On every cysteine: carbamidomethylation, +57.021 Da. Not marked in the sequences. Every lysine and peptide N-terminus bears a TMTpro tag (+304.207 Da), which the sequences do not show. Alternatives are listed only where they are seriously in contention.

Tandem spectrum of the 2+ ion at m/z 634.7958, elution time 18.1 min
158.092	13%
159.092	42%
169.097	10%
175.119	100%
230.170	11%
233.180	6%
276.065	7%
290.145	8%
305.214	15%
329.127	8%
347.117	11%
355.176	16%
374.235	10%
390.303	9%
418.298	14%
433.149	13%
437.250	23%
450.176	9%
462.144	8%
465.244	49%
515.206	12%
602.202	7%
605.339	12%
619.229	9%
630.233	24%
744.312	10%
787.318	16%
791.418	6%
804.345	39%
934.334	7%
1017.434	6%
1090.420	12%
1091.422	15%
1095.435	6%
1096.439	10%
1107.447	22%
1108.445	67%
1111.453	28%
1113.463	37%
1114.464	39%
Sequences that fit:
  CPAWCDR | fairly high
Calculated mass: 1267.5763 Da; Share of listed intensity explained: 57%; Species: Rattus norvegicus; Neutral mass: 1267.577 Da
Fragment matches: 175.119 (y(1)); 290.145 (y(2)); 450.176 (y(3)); 804.345 (y(6)); 465.244 (b(1)); 158.092 (y(1)-17); 433.149 (y(3)-17); 619.229 (y(4)-17); 787.318 (y(6)-17); 437.250 (a(1)); 605.339 (a(3)); 169.097 (int PA); 276.065 (int CD); 347.117 (int WC); 355.176 (int PAW); 462.144 (int WCD); 515.206 (int PAWC); 630.233 (int PAWCD); 159.092 (W immonium); 305.214 (intact tag)

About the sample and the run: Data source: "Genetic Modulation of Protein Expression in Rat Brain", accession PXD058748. Sample species: Rattus norvegicus. Experimental condition: material: whole brain. Enzymatic digestion was performed using trypsin. Tandem mass spectra were obtained on Orbitrap Fusion by means of HCD fragmentation.